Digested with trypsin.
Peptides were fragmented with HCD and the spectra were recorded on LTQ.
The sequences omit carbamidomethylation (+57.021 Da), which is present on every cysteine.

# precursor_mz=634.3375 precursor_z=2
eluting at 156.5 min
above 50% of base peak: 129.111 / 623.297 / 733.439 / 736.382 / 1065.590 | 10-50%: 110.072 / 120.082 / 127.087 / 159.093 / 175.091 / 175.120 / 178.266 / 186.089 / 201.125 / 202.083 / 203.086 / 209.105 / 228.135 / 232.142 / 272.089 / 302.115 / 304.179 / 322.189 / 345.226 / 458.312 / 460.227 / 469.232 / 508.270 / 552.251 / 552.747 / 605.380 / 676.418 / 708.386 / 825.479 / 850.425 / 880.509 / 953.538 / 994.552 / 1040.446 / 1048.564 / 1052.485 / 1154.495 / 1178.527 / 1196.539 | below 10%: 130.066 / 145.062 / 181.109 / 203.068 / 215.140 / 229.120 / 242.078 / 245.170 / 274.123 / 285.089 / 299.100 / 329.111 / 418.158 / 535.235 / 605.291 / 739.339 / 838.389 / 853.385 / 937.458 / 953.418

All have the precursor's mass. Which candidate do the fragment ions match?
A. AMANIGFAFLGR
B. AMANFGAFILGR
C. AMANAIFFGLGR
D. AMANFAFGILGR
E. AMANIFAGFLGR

Selected: B, AMANFGAFILGR.

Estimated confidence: very strong, 99%
Explained peaks:
| m/z | ion |
|---|---|
| 120.082 | immonium F |
| 175.091 | a2 |
| 175.120 | y1 |
| 203.086 | b2 |
| 232.142 | y2 |
| 274.123 | b3 |
| 345.226 | y3 |
| 458.312 | y4 |
| 535.235 | b5 |
| 605.380 | y5 |
| 676.418 | y6 |
| 733.439 | y7 |
| 880.509 | y8 |
| 994.552 | y9 |
| 1048.564 | y10-NH3 |
| 1065.590 | y10 |